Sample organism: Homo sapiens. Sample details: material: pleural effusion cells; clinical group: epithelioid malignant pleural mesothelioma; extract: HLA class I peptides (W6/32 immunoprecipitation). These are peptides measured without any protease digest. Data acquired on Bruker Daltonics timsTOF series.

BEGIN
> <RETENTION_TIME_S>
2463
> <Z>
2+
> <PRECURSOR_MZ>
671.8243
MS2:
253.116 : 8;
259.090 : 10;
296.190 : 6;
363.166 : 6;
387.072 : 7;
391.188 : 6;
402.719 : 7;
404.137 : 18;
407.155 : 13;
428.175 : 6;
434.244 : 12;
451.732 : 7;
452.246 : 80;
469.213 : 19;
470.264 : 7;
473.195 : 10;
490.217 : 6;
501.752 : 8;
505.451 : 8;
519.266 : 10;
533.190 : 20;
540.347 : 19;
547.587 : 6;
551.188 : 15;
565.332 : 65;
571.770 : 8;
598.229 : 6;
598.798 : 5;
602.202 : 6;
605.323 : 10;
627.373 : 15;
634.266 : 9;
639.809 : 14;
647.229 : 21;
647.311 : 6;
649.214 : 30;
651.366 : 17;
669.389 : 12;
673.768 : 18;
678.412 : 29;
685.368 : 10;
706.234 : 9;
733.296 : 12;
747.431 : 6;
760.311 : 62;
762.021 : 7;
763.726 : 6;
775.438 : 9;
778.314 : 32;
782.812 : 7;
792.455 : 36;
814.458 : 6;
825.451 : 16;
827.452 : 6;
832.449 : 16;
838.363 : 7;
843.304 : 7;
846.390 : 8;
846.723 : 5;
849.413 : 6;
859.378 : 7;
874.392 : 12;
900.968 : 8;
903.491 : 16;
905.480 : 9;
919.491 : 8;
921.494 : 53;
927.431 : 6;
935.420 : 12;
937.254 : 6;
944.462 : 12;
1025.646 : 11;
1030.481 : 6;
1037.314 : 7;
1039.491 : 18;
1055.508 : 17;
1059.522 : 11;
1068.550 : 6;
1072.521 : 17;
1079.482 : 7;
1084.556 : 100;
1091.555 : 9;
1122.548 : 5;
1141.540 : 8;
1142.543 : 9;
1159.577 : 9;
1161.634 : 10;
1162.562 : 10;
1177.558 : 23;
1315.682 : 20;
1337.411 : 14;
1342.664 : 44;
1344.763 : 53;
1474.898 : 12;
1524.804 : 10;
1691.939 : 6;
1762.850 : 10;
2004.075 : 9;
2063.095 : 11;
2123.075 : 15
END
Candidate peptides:
  EEYENLLKASF - 99%
Mods: none; Calculated mass: 1341.6452 Da; Share of listed intensity explained: 41%; From protein: Desmoplakin (DSP, P15924); Location: 253-263; Organism: Homo sapiens; Measured neutral mass: 1341.634 Da; Order taken from the database: K8-A9
Peak identities: 253.12 (y2), 259.09 (b2), 404.14 (b3-H2O), 407.16 (internal YEN), 452.25 (y4), 470.26 (internal ENLL), 551.19 (b4), 565.33 (y5), 647.23 (b5-H2O), 678.41 (y6), 760.31 (b6-H2O), 778.31 (b6), 792.46 (y7), 903.49 (y8-H2O), 921.49 (y8), 1072.52 (b9-H2O), 1084.56 (y9), 1177.56 (b10)